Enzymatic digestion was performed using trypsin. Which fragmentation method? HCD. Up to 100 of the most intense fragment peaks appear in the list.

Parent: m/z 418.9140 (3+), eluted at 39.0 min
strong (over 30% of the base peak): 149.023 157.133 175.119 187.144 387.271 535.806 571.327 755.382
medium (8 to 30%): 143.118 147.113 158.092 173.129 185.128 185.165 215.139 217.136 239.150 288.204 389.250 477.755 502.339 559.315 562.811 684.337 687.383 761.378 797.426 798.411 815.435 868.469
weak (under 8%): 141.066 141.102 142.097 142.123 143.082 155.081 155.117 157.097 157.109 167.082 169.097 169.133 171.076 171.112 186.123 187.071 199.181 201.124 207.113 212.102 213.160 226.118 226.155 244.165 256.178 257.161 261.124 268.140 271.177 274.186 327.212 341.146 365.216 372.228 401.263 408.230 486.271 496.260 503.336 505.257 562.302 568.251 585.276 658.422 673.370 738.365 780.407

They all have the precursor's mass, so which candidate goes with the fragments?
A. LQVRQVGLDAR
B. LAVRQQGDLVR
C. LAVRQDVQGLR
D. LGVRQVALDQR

Choose B, LAVRQQGDLVR.

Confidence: very high
Assignments: y1 at 175.119; y2 at 274.186; y3 at 387.271; y5 at 559.315; y6 at 687.383; y7 at 815.435; y7(2+) at 408.230; y8(2+) at 486.271; y9(2+) at 535.806; y10(2+) at 571.327; b2 at 185.128; b8 at 868.469; y1-H2O at 157.109; y1-NH3 at 158.092; y2-H2O at 256.178; y2-NH3 at 257.161; y7-H2O at 797.426; y7-NH3 at 798.411; y8-NH3(2+) at 477.755; y10-NH3(2+) at 562.811; a2 at 157.133; internal AV-CO at 143.118; internal AV at 171.112; internal LV-CO at 185.165; internal LV at 213.160; internal AVR at 327.212